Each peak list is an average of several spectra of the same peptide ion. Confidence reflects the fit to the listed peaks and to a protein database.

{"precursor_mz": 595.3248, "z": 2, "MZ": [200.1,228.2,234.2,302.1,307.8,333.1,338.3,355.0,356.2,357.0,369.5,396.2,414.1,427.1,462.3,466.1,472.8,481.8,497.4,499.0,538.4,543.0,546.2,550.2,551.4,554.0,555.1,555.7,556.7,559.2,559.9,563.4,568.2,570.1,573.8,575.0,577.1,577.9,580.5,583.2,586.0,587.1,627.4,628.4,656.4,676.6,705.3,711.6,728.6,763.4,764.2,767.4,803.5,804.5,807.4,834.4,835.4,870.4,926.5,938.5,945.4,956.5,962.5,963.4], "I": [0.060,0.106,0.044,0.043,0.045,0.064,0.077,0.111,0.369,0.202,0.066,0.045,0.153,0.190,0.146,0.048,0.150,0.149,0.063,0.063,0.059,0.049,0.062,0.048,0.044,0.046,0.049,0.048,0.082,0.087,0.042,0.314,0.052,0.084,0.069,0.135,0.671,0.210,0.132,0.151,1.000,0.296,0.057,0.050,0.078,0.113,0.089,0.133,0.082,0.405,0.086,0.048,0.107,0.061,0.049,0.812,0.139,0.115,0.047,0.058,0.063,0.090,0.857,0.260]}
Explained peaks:
mz,ion
200.1,a2
228.2,b2
234.2,y2
333.1,y3
338.3,b3-18
356.2,b3
427.1,b4
462.3,y4
481.8,y9(2+)
538.4,y10(2+)
546.2,y5-17
563.4,y5
586.0,prec-18(2+)
627.4,b6
676.6,y6
728.6,b7
763.4,y7
834.4,y8
835.4,y8+i
938.5,b9-18
945.4,y9-17
956.5,b9
962.5,y9
963.4,y9+i
Call: NLQASITEVSK
Estimated probability: 99%
Close rivals: none
Monoisotopic mass: 1188.6350 Da
Matched intensity: 57%
Bonds covered: 9 of 10
Protein match: Myosin-51 (myo51, O74805)
Taxon: Schizosaccharomyces pombe

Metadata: The sample derives from Schizosaccharomyces pombe. Fragmentation by CID. Fragment m/z values are accurate only to about 0.5.